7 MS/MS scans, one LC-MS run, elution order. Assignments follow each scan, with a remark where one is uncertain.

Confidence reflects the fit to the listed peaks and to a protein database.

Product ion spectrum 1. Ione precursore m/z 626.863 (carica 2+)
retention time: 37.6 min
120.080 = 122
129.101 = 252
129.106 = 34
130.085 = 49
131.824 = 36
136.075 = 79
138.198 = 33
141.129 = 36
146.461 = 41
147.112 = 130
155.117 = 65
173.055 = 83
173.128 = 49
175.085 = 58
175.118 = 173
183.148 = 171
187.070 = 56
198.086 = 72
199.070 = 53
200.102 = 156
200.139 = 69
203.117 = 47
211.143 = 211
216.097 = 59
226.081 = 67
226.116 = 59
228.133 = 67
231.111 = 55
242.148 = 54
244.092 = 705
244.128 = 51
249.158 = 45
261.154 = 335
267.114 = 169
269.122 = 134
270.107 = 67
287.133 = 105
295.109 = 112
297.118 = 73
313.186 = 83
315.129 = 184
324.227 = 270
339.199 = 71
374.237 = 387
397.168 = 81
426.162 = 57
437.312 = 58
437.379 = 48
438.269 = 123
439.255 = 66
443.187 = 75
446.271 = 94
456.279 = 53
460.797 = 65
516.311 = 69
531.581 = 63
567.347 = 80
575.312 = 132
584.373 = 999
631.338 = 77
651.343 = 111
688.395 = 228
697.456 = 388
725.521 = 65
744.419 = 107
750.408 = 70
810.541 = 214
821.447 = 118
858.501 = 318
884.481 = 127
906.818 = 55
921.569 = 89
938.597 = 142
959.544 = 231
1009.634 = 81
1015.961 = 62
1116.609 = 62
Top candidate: GDAAQILPILNK (confidence 0.99)
Chemical formula: C56H97N15O17
Intensity explained: 61%
Termini: one end was not made by the enzyme
Identified fragments: 147.11 y1, 261.15 y2, 374.24 y3, 584.37 y5, 697.46 y6, 810.54 y7, 938.60 y8, 1009.63 y9, 173.06 b2, 244.09 b3, 315.13 b4, 443.19 b5, 129.10 y1-H2O, 130.09 y1-NH3, 244.13 y2-NH3, 567.35 y5-NH3, 921.57 y8-NH3, 226.08 b3-H2O, 297.12 b4-H2O, 426.16 b5-NH3, 651.34 b7-H2O, 216.10 a3, 287.13 a4, 183.15 internal LP-CO, 187.07 internal DA, 200.10 internal AQ, 200.14 internal LN-CO, 211.14 internal LP, 228.13 internal LN, 242.15 internal QI, 313.19 internal AQI, 324.23 internal ILP, 437.31 internal ILPI, 438.27 internal PILN

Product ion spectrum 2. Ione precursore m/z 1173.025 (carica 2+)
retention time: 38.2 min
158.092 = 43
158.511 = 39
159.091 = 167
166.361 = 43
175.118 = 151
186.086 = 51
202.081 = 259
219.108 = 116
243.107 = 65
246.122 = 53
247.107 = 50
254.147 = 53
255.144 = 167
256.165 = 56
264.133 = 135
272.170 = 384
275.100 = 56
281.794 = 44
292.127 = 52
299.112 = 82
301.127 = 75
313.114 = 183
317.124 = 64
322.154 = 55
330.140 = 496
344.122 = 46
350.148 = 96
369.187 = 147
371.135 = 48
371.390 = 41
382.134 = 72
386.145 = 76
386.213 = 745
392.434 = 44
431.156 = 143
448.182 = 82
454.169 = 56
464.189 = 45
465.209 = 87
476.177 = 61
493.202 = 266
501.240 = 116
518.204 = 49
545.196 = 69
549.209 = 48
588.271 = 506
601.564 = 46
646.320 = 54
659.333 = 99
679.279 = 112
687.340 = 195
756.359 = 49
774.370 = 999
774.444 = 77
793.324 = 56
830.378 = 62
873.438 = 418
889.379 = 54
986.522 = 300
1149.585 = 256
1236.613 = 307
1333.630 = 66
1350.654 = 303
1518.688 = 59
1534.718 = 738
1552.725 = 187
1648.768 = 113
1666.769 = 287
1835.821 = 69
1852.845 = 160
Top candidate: SNQYWNW[+15.9949]NSYLVSVSDNPR (confidence 0.90)
Chemical formula: C104H145N29O34
Intensity explained: 83%
Identified fragments: 175.12 y1, 272.17 y2, 386.21 y3, 501.24 y4, 588.27 y5, 687.34 y6, 774.37 y7, 873.44 y8, 986.52 y9, 1149.59 y10, 1236.61 y11, 1350.65 y12, 1552.73 y13, 1666.77 y14, 1852.85 y15, 202.08 b2, 330.14 b3, 493.20 b4, 679.28 b5, 793.32 b6, 158.09 y1-NH3, 255.14 y2-NH3, 369.19 y3-NH3, 756.36 y7-H2O, 1333.63 y12-NH3, 1534.72 y13-H2O, 1648.77 y14-H2O, 1835.82 y15-NH3, 313.11 b3-NH3, 476.18 b4-NH3, 465.21 a4, 243.11 internal NQ, 264.13 internal QY-CO, 292.13 internal QY, 301.13 internal WN, 317.12 internal NW[+15.9949], 322.15 internal YW-CO, 350.15 internal YW, 464.19 internal YWN, 159.09 imm(W)

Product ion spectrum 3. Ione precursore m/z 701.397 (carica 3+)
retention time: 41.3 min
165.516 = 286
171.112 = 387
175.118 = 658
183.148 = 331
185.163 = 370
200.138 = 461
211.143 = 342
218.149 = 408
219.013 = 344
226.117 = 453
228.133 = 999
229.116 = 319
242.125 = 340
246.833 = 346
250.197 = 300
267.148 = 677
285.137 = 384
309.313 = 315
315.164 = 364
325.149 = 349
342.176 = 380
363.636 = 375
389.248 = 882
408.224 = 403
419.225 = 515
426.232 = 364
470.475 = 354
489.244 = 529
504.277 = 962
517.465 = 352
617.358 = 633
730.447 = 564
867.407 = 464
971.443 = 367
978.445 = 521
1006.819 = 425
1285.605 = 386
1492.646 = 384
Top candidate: INNFIKDDLLSVLLN[+0.9840]NKK (confidence 0.85)
Chemical formula: C95H160N24O29
Intensity explained: 33%
Identified fragments: 389.25 y3, 504.28 y4, 617.36 y5, 730.45 y6, 228.13 b2, 342.18 b3, 489.24 b4, 325.15 b3-NH3, 200.14 a2

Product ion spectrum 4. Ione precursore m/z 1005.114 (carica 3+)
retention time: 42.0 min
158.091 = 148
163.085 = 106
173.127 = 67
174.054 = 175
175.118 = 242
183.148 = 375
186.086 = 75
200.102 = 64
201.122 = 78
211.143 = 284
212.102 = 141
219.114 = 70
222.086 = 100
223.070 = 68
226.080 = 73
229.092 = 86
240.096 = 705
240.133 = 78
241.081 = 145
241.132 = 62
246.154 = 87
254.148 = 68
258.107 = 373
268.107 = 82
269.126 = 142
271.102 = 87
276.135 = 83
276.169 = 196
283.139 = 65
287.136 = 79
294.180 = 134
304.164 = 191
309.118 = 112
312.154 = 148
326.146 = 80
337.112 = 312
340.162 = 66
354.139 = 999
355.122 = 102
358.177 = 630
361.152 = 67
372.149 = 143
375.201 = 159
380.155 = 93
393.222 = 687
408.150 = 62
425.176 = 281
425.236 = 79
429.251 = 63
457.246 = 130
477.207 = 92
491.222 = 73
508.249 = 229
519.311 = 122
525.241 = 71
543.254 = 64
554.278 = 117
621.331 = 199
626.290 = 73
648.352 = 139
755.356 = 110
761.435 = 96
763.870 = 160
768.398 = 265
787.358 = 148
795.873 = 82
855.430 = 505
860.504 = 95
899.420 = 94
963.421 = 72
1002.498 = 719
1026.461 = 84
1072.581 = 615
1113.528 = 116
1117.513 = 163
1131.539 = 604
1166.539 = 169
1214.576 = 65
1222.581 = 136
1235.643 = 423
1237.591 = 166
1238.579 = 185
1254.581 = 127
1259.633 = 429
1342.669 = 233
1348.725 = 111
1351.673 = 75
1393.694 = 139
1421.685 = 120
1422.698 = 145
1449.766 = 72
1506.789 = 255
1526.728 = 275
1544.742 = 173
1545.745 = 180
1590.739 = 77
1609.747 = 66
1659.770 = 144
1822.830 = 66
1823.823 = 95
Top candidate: EQNAPIM[+15.9949]VNNYDW[+31.9898]MKEFSFIDFAR (confidence 0.50); else EQNAPIM[+15.9949]VNNYDWM[+31.9898]KEFSFIDFAR (confidence 0.35)
Same sequence; the site is what is uncertain.
Identified fragments, assuming the first: 175.12 y1, 246.15 y2, 393.22 y3, 508.25 y4, 621.33 y5, 768.40 y6, 855.43 y7, 1002.50 y8, 1131.54 y9, 1259.63 y10, 258.11 b2, 372.15 b3, 899.42 b8, 158.09 y1-NH3, 491.22 y4-NH3, 1113.53 y9-H2O, 1590.74 y12-H2O, 795.87 y12-H2O++, 240.10 b2-H2O, 241.08 b2-NH3, 354.14 b3-H2O, 355.12 b3-NH3, 425.18 b4-H2O, 183.15 internal PI-CO, 186.09 internal NA, 211.14 internal PI, 229.09 internal NN, 283.14 internal NAP, 358.18 internal PIM[+15.9949], 361.15 internal M[+15.9949]VN, 457.25 internal PIM[+15.9949]V

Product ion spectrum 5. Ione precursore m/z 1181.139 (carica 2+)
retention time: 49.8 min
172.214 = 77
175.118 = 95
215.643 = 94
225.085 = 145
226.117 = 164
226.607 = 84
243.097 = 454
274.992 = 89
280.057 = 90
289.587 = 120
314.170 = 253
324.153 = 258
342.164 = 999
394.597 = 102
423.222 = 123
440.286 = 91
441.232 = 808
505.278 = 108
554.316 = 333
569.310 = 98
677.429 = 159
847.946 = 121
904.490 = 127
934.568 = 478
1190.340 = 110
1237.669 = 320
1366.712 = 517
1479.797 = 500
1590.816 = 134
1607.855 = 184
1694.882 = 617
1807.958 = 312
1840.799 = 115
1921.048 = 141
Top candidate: [+42.0106]-EAVVLLSQIESTDKELYLLR (confidence 0.75)
Identified fragments: 175.12 y1, 677.43 y5, 934.57 y7, 1237.67 y10, 1366.71 y11, 1479.80 y12, 1607.86 y13, 1694.88 y14, 847.95 y14++, 1807.96 y15, 904.49 y15++, 1921.05 y16, 243.10 b2, 342.16 b3, 441.23 b4, 554.32 b5, 1590.82 y13-NH3, 225.09 b2-H2O, 324.15 b3-H2O, 423.22 b4-H2O, 314.17 a3

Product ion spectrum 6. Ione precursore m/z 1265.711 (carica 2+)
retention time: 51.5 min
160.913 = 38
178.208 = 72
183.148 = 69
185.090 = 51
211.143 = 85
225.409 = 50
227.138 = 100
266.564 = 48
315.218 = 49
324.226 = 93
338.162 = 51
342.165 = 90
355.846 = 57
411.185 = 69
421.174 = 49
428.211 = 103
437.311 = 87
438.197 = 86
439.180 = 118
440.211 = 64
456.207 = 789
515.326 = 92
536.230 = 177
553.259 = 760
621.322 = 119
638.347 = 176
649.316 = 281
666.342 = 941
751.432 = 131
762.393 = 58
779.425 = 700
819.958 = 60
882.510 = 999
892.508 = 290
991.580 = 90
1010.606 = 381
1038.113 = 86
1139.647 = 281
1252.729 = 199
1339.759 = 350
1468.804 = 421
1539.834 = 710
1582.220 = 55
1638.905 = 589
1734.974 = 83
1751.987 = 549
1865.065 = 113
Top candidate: [+26.0157]-LSDNPLILVAESLEKPGNVGAVLR (confidence 0.80)
Identified fragments: 515.33 y5, 882.51 y9, 1010.61 y10, 1139.65 y11, 1252.73 y12, 1339.76 y13, 1468.80 y14, 1539.83 y15, 1638.91 y16, 819.96 y16++, 1751.99 y17, 1865.07 y18, 1038.11 y20++, 227.14 b2, 342.17 b3, 456.21 b4, 553.26 b5, 666.34 b6, 779.43 b7, 892.51 b8, 991.58 b9, 1734.97 y17-NH3, 438.20 b4-H2O, 439.18 b4-NH3, 536.23 b5-NH3, 649.32 b6-NH3, 762.39 b7-NH3, 428.21 a4, 638.35 a6, 751.43 a7, 183.15 internal PL-CO, 211.14 internal PL, 324.23 internal PLI, 437.31 internal PLIL, 440.21 internal DNPL

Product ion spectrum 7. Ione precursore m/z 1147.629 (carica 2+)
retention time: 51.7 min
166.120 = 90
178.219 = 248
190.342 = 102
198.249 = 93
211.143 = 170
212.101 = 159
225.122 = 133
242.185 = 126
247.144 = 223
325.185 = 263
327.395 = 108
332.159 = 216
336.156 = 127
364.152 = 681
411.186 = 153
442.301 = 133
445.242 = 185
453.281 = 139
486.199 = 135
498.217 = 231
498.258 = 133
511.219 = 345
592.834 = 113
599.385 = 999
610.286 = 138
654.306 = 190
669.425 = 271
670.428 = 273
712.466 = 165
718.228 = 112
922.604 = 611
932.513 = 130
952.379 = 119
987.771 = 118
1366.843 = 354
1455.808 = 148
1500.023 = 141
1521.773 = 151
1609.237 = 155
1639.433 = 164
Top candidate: C[+47.9847]IVFVFGNPYALPLIPNLKK (confidence 0.40)
Identified fragments: 599.39 y5, 712.47 y6, 922.60 y8, 1366.84 y12, 364.15 b3, 511.22 b4, 610.29 b5, 336.16 a3, 211.14 internal LP, 212.10 internal NP, 242.19 internal LK, 247.14 internal VF, 325.19 internal IPN, 332.16 internal PYA, 445.24 internal PYAL, 453.28 internal PNLK

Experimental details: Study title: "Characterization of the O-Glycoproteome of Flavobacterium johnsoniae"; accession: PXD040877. Sample species: Flavobacterium johnsoniae UW101. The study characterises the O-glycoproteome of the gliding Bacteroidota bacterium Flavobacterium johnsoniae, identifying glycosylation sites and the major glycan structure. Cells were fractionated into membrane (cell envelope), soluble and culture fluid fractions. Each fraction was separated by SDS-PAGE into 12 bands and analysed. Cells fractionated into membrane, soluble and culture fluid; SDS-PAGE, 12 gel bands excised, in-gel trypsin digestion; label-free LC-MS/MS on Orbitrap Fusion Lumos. Proteins were proteolysed with trypsin. Measurements were performed with Orbitrap Fusion Lumos as the instrument.